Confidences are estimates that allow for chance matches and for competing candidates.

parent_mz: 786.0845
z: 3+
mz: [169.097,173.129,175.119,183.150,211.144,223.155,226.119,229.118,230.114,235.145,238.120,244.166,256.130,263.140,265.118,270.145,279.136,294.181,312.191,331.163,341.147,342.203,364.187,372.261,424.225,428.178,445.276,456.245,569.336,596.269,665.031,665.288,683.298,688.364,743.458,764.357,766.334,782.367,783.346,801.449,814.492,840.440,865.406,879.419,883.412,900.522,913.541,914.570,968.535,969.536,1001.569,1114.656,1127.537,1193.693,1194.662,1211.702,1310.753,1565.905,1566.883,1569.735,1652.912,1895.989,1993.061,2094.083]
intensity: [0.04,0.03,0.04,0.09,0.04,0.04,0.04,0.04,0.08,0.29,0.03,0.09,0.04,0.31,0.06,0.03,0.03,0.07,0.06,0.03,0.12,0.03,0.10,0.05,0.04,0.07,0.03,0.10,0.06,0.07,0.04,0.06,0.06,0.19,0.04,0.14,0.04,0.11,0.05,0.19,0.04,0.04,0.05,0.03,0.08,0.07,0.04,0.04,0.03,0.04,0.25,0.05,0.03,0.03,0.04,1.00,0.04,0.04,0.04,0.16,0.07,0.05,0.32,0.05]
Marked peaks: 169.097 int. PA; 183.150 int. PI-CO; 211.144 int. PI; 226.119 int. PAG; 235.145 a2; 238.120 int. SPA-H2O; 244.166 y2; 256.130 int. SPA; 263.140 b2; 265.118 int. YT; 270.145 int. TPA; 294.181 int. PIT-H2O; 312.191 int. PIT; 341.147 int. PAGD; 364.187 b3; 372.261 y3; 428.178 int. PAGDS; 665.031 y20³⁺; 688.364 y6; 801.449 y7; 900.522 y8; 1001.569 y9; 1114.656 y10; 1127.537 b12-H2O; 1193.693 y11-H2O; 1194.662 y11-NH3; 1211.702 y11; 1310.753 y12; 1565.905 y15; 1652.912 y16; 1895.989 y19; 1993.061 y20; 2094.083 y21
ID: VYTPAGDSPASVPITVLSNDKPK
Estimated probability: 0.99
Runners-up: none found
PTMs: none
Formula: C105H170N26O35
Calculated mass: 2355.2322 Da
Precursor mass error: -0.2 ppm
Intensity explained: 70%
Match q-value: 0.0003
Source protein: Glucose-6-phosphate 1-epimerase (SMACR_04833, A0A8S8ZRA4)
Protein's organism: Sordaria macrospora
Observed mass: 2355.232 Da

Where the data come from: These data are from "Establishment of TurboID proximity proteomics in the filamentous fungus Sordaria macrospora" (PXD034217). Sample organism: Sordaria macrospora. The sample: material: mycelium; medium: Sordaria Westergaard's medium with 50 nM biotin and 40 mg/L arginine; time: 4 days growth; treatment: biotin boost 10 µM, 30 min; extract: biotin affinity purification (Strep-Tactin). Enzymatic digestion was performed using trypsin. Tandem mass spectra were obtained on Q Exactive HF. Fragment m/z values are singly charged equivalents where a charge could be assigned, and as recorded otherwise.